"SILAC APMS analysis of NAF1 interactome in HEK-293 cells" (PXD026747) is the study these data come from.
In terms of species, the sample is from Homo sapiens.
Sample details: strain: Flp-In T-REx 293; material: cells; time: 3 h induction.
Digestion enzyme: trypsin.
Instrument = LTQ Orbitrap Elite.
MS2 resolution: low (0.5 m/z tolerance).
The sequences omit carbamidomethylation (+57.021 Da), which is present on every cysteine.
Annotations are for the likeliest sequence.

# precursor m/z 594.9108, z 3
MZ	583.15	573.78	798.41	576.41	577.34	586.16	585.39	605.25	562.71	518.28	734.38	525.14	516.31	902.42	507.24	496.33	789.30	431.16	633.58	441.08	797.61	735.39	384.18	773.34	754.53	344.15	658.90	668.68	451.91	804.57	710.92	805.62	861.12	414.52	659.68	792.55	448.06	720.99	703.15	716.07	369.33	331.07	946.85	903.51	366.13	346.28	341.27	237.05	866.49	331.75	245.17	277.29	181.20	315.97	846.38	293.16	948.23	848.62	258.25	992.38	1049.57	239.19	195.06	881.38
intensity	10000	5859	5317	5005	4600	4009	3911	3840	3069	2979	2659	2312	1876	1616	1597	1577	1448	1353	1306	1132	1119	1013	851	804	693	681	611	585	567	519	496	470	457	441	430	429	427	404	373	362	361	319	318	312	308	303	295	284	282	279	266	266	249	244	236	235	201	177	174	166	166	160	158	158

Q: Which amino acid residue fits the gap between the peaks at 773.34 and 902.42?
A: Between the peaks lies a gap of 129.08, matching glutamate (E), for which the residue mass is 129.04.

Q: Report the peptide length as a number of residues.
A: Its length is 16 residues.

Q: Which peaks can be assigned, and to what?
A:
181.20 y1
344.15 y2
431.16 y3
441.08 y7²⁺
451.91 b9²⁺
516.31 b10-H2O²⁺
518.28 y4
525.14 b10²⁺
605.25 y5
633.58 b12²⁺ or y11-H2O²⁺
710.92 y12²⁺
734.38 y6
735.39 y6+i
754.53 y13²⁺
773.34 b8
789.30 y14-NH3²⁺ or y14-H2O²⁺
797.61 y14²⁺
881.38 y7
902.42 b9
903.51 b9+i

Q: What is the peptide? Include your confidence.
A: STSSHGTDEM(+15.99)ESSSYR(+6.02), near certain

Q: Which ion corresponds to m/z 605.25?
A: The peak at m/z 605.25 belongs to y5, i.e. the last 5 residues (SSSYR), charge 1+.

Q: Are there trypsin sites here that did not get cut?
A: Zero.

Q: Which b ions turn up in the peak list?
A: b8, b9 and b10.